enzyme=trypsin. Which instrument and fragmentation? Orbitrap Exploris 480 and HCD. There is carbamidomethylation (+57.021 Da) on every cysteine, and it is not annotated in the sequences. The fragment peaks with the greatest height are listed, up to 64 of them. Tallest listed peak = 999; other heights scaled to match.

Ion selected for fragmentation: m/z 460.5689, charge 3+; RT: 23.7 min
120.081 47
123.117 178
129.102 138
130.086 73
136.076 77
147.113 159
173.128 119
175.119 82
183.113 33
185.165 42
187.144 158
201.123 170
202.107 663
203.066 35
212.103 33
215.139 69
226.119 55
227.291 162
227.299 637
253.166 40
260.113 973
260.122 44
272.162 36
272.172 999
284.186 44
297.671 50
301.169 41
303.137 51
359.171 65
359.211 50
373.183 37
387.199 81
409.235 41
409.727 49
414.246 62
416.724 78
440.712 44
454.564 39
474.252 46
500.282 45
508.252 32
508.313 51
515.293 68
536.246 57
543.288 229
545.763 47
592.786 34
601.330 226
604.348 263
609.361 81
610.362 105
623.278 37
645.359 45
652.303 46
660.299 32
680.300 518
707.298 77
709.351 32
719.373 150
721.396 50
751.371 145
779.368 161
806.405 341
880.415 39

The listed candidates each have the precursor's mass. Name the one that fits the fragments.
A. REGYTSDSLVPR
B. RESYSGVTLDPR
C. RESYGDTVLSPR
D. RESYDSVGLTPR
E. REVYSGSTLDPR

RESYSGVTLDPR (B). Per candidate, the matched b and y ions number 2 for A, 13 for B, 4 for C, 5 for D and 9 for E.

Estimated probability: 0.99
Peak labels: 136.076 [Y immonium], 173.128 [int(VT-28)], 175.119 [y1], 183.113 [int(VT-18)], 187.144 [int(TL-28)], 201.123 [int(VT)], 215.139 [int(TL)], 260.113 [b4-17^2+], 272.172 [y2], 301.169 [y5^2+], 303.137 [b5-18^2+], 373.183 [b3], 387.199 [y3], 440.712 [b8^2+], 454.564 [precursor-18^3+], 500.282 [y4], 508.252 [a4], 536.246 [b4], 545.763 [b10-18^2+], 601.330 [y5], 623.278 [b5], 652.303 [a6], 680.300 [b6], 751.371 [a7], 779.368 [b7], 880.415 [b8]